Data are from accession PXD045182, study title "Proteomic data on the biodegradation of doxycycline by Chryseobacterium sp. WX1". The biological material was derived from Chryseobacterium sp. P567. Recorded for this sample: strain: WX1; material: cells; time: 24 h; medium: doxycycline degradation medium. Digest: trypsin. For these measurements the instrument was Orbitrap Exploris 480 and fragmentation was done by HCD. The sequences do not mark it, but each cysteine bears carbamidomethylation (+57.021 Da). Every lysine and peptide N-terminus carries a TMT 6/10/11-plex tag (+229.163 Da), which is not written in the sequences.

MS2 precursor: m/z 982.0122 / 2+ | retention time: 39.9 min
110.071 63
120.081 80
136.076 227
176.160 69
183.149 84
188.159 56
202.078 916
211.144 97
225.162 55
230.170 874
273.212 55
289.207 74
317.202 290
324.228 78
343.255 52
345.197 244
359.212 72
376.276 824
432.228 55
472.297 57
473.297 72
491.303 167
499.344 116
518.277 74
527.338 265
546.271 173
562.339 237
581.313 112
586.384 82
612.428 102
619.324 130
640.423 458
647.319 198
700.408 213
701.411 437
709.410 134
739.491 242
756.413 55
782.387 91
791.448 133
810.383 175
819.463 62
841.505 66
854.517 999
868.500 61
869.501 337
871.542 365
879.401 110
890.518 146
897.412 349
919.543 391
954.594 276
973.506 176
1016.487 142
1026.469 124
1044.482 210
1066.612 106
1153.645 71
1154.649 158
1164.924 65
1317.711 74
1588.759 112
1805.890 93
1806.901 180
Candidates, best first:
1. DSNTYSFPLFADK 0.99
Formula: C85[13C]8H137N17[15N]2O27
Theoretical neutral mass: 1962.0140 Da
Precursor error: -2.1 ppm
Share of listed intensity explained: 45%
Bond coverage: 11 of 12
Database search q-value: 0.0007
Protein match: histidine kinase (EU348_17770, A0A411DRG4)
Position in protein: 221-233
Precursor neutral mass: 1962.010 Da
Order taken from the database: P8-L9
Fragment annotation:
376.276,y1 +K
491.303,y2 +D
562.339,y3 +A
709.410,y4 +F
919.543,y6 +PL
1066.612,y7 +F
1153.645,y8 +S
345.197,b1 +D
432.228,b2 +S
546.271,b3 +N
647.319,b4 +T
810.383,b5 +Y
897.412,b6 +S
1044.482,b7 +F
879.401,b6-H2O
1026.469,b7-H2O
317.202,a1
518.277,a3
619.324,a4
782.387,a5
1016.487,a7
973.506,parent-NH3²⁺
120.081,immonium F
136.076,immonium Y
230.170,whole tag